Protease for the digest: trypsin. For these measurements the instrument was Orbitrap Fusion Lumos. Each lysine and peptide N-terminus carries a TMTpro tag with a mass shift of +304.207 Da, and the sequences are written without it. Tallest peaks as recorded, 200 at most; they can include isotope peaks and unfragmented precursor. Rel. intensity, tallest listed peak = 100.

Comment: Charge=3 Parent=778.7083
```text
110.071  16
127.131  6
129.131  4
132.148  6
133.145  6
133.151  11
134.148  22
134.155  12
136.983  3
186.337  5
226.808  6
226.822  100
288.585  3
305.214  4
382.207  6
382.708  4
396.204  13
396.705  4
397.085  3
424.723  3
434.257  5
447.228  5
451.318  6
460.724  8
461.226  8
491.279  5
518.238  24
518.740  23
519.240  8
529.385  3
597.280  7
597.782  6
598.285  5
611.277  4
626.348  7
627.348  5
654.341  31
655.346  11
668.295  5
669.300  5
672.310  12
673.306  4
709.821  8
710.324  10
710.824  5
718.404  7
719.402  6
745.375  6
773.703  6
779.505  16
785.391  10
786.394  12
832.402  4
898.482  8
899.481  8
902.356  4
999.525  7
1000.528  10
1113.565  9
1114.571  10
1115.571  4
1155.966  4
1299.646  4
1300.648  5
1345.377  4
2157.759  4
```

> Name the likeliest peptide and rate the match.
1) EGYHQ[+0.9840]DWNTLIYNYGR (0.99)

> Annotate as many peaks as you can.
110.071 is imm. H, 127.131 is tag reporter, 129.131 is tag reporter, 132.148 is tag reporter, 133.145 is tag reporter, 133.151 is tag reporter, 134.148 is tag reporter, 134.155 is tag reporter, 305.214 is intact tag, 396.204 is b4++, 396.705 is b4++ isotope, 434.257 is b1, 460.724 is b5++, 461.226 is b5++ isotope, 491.279 is b2, 518.238 is b6++, 518.740 is b6++ isotope, 519.240 is b6++ 2nd isotope, 611.277 is b7++, 626.348 is a3, 627.348 is a3 isotope, 654.341 is b3, 655.346 is b3 isotope, 668.295 is b8++, 672.310 is y5, 709.821 is b9-H2O++, 710.324 is b9-H2O++ isotope, 710.824 is b9-H2O++ 2nd isotope, 785.391 is y6, 898.482 is y7, 899.481 is y7 isotope, 999.525 is y8, 1113.565 is y9, 1114.571 is y9 isotope, 1115.571 is y9 2nd isotope, 1299.646 is y10, 1300.648 is y10 isotope

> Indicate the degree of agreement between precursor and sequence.
Referenced to the computed m/z of 778.7085, the error is -0.3 ppm.

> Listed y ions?
y5, y6, y7, y8, y9 and y10.

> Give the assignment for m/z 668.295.
That peak, m/z 668.295, is b8++: the first 8 residues (EGYHQDWN), charge 2+.

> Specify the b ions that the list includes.
b1, b2, b3, b4, b5, b6, b7 and b8.